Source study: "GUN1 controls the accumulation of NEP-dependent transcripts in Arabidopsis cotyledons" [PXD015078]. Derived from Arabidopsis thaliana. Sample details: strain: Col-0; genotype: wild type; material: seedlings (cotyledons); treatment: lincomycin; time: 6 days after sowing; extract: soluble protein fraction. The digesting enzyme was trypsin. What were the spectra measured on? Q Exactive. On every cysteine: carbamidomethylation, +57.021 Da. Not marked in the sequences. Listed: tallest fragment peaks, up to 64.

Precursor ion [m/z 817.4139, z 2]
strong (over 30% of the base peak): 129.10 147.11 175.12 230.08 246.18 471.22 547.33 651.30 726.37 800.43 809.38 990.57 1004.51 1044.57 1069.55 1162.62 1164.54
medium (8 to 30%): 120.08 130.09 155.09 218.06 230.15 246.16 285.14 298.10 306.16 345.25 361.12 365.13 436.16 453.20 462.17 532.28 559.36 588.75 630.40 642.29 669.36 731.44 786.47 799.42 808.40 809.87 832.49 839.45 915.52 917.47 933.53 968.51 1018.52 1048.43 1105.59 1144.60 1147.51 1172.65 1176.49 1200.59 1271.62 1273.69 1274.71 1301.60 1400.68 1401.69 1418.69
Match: DNMTKEEAEQLVVK - high, 99%
Modifications: none; Formula: C68H116N18O26S; Error: +6.3 ppm; Order taken from the database: D1-N2, A8-E9
Ions assigned: 129.10 y(1)-H2O | 130.09 y(1)-NH3 | 147.11 y(1) | 230.08 b(2) | 246.18 y(2) | 345.25 y(3) | 361.12 b(3) | 462.17 b(4) | 588.75 b(10)(2+) | 786.47 y(7) | 808.40 prec-H2O(2+) | 915.52 y(8) | 1044.57 y(9) | 1048.43 b(9) | 1172.65 y(10) | 1176.49 b(10)